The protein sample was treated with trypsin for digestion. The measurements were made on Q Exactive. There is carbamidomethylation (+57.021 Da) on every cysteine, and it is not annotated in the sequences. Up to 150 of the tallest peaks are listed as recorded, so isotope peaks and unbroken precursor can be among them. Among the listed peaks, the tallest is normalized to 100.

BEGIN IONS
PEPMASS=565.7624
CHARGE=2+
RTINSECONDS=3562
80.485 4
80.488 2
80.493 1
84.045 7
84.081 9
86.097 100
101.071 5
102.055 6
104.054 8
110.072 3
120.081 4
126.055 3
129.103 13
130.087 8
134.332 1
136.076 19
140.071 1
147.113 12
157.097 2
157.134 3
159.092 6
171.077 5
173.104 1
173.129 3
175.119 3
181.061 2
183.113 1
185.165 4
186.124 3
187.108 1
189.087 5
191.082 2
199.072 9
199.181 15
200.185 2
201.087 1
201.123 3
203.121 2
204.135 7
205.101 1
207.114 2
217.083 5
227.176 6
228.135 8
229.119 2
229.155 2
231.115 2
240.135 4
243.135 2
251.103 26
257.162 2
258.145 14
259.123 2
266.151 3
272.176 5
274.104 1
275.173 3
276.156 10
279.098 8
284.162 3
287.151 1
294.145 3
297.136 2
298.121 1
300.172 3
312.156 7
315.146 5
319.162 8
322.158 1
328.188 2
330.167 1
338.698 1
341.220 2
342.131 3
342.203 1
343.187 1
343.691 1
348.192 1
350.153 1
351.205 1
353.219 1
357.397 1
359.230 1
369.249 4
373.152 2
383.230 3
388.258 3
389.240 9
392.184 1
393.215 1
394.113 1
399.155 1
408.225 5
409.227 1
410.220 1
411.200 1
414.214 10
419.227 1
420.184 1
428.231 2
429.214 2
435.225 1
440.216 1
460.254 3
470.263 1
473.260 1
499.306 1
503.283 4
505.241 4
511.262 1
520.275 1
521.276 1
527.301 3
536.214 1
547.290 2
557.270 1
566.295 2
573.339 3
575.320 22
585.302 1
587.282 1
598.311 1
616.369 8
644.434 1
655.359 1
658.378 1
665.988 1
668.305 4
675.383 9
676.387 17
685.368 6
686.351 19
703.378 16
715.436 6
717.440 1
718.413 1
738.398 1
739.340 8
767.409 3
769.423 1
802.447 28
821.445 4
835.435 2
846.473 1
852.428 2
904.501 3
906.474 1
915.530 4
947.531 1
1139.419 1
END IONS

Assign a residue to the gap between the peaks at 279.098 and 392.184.
The residue matching the gap of 113.086 is leucine or isoleucine (L/I), residue mass 113.084.

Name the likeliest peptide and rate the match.
DYLAYWDGK
P(correct): 99%

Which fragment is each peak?
84.081 (K-NH3 immonium), 86.097 (L/I immonium), 129.103 (y1-H2O), 130.087 (y1-NH3), 136.076 (Y immonium), 147.113 (y1), 159.092 (W immonium), 186.124 (y2-H2O), 187.108 (y2-NH3), 204.135 (y2), 251.103 (a2), 279.098 (b2), 319.162 (y3), 348.192 (int(YLA)), 392.184 (b3), 505.241 (y4), 536.214 (int(AYWD)), 668.305 (y5), 739.340 (y6), 852.428 (y7)
Likely co-fragmented peptide: ESIVQWIEK, 2+, precursor 566.31. Ions: 217.083 (b2), 276.156 (y2), 330.167 (b3), 389.240 (y3), 575.320 (y4), 703.378 (y5), 802.447 (y6), 915.530 (y7)